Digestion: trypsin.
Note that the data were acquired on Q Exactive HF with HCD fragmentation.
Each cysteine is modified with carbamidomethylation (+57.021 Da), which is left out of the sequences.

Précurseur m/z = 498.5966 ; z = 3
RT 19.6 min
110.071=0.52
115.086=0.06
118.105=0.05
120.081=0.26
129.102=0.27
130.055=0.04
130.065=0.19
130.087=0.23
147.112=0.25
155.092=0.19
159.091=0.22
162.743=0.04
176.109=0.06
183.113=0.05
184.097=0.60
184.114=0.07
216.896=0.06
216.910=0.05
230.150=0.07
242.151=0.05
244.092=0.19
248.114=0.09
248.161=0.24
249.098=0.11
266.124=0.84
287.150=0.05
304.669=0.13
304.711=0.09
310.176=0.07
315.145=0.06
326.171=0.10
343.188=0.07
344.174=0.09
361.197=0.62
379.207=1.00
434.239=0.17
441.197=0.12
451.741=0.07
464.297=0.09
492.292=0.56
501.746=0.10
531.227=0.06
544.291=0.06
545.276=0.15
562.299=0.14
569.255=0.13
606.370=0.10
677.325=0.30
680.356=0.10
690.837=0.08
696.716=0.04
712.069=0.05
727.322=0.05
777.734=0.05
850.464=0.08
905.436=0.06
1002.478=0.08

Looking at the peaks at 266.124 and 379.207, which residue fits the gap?
A residue mass of 113.084, that of leucine or isoleucine (L/I), matches the observed gap of 113.083.

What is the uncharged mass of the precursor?
Neutral mass: 1492.768 Da; formula: (m/z − 1.00728) × 3.

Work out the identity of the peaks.
147.112: y1 +K, 248.161: y2 +T, 434.239: y3 +W, 562.299: y4 +Q, 677.325: y5 +D, 905.436: y6 +K[+100.0160], 1002.478: y7 +P, 501.746: y7²⁺, 266.124: b2 +HQ, 379.207: b3 +I, 492.292: b4 +L, 129.102: y1-H2O, 130.087: y1-NH3, 230.150: y2-H2O, 544.291: y4-H2O, 545.276: y4-NH3, 248.114: b2-H2O, 249.098: b2-NH3, 361.197: b3-H2O, 464.297: a4, 242.151: int. QI, 244.092: int. DQ, 287.150: int. QW-CO, 315.145: int. QW, 326.171: int. PK[+100.0160], 441.197: int. PK[+100.0160]D, 569.255: int. PK[+100.0160]DQ, 110.071: imm H, 159.091: imm W

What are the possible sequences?
1) HQILPK[+100.0160]DQWTK	0.99

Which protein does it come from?
Cytochrome b-c1 complex subunit 7 (Uqcrb, Q9D855), residues 73 to 83.

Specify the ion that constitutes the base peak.
The peak at m/z 379.207 is assigned to b3, which represents the first 3 residues (HQI), charge 1+.